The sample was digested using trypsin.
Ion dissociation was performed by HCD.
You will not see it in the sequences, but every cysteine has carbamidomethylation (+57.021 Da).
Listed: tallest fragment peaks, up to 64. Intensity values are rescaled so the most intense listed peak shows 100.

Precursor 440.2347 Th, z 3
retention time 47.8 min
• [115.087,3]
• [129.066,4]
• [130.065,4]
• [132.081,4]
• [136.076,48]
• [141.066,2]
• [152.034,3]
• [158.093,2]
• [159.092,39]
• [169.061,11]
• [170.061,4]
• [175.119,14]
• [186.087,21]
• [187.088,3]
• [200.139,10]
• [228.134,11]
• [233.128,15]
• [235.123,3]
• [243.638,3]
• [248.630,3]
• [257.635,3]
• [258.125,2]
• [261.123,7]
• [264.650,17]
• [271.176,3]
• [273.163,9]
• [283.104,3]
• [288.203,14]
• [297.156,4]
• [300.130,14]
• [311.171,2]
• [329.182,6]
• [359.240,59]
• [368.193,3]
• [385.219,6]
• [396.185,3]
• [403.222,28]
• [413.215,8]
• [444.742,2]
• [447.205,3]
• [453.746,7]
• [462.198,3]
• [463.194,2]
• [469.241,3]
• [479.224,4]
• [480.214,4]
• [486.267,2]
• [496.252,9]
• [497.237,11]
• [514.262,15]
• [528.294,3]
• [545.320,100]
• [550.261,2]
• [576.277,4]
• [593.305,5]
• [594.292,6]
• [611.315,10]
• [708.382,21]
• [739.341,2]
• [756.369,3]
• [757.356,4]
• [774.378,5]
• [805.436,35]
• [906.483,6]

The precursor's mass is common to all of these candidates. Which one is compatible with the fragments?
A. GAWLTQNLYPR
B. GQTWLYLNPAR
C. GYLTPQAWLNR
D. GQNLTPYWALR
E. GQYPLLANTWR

Option D.

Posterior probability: 99%
Identified fragments:
imm Y: 136.076
a2: 158.093
imm W: 159.092
b2-NH3: 169.061
y1: 175.119
b2: 186.087
NL-CO internal: 200.139
NL internal: 228.134
PY-CO internal: 233.128
WA internal: 258.125
PY internal: 261.123
y4-NH3^2: 264.650
y2-NH3: 271.176
y4^2: 273.163
b3-NH3: 283.104
y2: 288.203
b3: 300.130
NLT-H2O internal: 311.171
NLT internal: 329.182
y3: 359.240
a4: 385.219
b4-NH3: 396.185
y6^2: 403.222
b4: 413.215
y7-H2O^2: 444.742
PYW internal: 447.205
y7^2: 453.746
a5: 486.267
b5-H2O: 496.252
b5-NH3: 497.237
b5: 514.262
y4-NH3: 528.294
y4: 545.320
b6-H2O: 593.305
b6-NH3: 594.292
b6: 611.315
y5: 708.382
b7-H2O: 756.369
b7-NH3: 757.356
b7: 774.378
y6: 805.436
y7: 906.483